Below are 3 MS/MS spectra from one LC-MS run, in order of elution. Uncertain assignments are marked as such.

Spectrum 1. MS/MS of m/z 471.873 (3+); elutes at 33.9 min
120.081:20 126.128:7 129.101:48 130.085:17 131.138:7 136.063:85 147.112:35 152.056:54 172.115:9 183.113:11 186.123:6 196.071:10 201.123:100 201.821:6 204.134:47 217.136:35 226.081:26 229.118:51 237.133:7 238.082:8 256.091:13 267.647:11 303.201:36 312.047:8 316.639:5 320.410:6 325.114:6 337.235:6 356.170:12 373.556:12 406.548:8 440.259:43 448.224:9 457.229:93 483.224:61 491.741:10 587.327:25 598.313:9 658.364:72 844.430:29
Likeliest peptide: VESSS(+79.97)GEAFHVGK
Certainty: 0.80
Close rivals: VES(+79.97)SSGEAFHVGK [0.10]; VESS(+79.97)SGEAFHVGK [0.05]
Assignments for the first candidate: 147.112 [y1 +K]; 204.134 [y2 +G]; 303.201 [y3 +V]; 440.259 [y4 +H]; 587.327 [y5 +F]; 658.364 [y6 +A]; 844.430 [y8 +GE]; 229.118 [b2 +VE]; 129.101 [y1-H2O]; 130.085 [y1-NH3]; 186.123 [y2-H2O]; 457.229 [y9-H3PO4 2+]; 201.123 [a2]; 237.133 [int. HV]; 356.170 [int. AFH]; 120.081 [F immonium]

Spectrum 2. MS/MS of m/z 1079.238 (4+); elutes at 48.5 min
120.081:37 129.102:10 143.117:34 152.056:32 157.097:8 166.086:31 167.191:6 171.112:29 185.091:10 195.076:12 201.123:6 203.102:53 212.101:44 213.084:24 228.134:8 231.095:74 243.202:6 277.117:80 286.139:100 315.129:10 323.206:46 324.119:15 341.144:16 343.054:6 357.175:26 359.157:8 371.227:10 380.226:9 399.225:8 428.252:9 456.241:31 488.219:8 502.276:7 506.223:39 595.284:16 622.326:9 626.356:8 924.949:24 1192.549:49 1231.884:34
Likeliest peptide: AVDLGPPKPSDQETGEQVS(+79.97)SPSSHPALHTTTEDSAGVQTEF
Certainty: 0.35
Close rivals: none found
Assignments: 166.086 [y1 +F]; 171.112 [b2 +AV]; 286.139 [b3 +D]; 399.225 [b4 +L]; 456.241 [b5 +G]; 924.949 [b18 2+]; 277.117 [y2-H2O]; 506.223 [y4-H2O]; 143.117 [a2]; 371.227 [a4]; 428.252 [a5]; 129.102 [int. GV-CO]; 157.097 [int. GV]; 185.091 [int. PS]; 203.102 [int. TT]; 213.084 [int. ET-H2O]; 228.134 [int. QV]; 231.095 [int. ET]; 315.129 [int. GEQ]; 323.206 [int. PPK]; 341.144 [int. QET-H2O]; 357.175 [int. EQV]; 359.157 [int. QET]; 380.226 [int. GPPK]; 120.081 [F immonium]

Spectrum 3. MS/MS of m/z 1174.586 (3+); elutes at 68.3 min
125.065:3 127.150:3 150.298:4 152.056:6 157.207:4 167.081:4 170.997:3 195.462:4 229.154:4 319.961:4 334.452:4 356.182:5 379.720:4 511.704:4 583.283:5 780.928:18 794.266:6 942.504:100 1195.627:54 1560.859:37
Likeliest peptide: GGTLGGGTLGPPS(+79.97)PPGAPSPPEPGGEIELVFRPHPL
Certainty: 0.40
Close rivals: GGT(+79.97)LGGGTLGPPSPPGAPSPPEPGGEIELVFRPHPL [0.10]; GGTLGGGT(+79.97)LGPPSPPGAPSPPEPGGEIELVFRPHPL [0.10]
Assignments for the first candidate: 229.154 [y2 +PL]; 1560.859 [y14]; 780.928 [y14 2+]; 942.504 [y17 2+ +PPE]; 1195.627 [y23 2+]; 583.283 [b8-H2O]

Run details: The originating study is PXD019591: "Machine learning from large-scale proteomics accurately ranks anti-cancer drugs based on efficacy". The sample material stems from Homo sapiens. Experimental condition: material: cancer cell line. Proteolysis was carried out with trypsin. Acquired on Q Exactive Plus.